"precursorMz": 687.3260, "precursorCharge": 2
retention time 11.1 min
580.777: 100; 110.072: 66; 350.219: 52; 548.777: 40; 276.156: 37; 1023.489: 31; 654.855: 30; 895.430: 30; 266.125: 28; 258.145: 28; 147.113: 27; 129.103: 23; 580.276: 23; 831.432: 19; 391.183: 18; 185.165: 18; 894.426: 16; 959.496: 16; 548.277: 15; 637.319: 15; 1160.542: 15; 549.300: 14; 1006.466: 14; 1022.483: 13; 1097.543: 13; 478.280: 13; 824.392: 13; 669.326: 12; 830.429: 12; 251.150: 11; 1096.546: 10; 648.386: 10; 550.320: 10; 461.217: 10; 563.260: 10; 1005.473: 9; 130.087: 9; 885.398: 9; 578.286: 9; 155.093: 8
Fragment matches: 147.11 -> y1 +K; 129.10 -> y1-18; 130.09 -> y1-17; 578.29 -> y9-18^2; 110.07 -> imm(H)
Peptide call: AEEQIH[+57.0215]SNFNK [0.15] / HQREMREEMK [0.10] / [+57.0215]-AEEQIHSNFNK [0.05] / AE[+57.0215]EQIHSNFNK [0.05]
Measured neutral mass: 1372.637 Da

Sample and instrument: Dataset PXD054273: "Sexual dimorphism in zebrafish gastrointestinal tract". Sample organism: Danio rerio. Proteins were digested with trypsin. The fragmentation method was HCD, and the measurements were made on Q Exactive HF.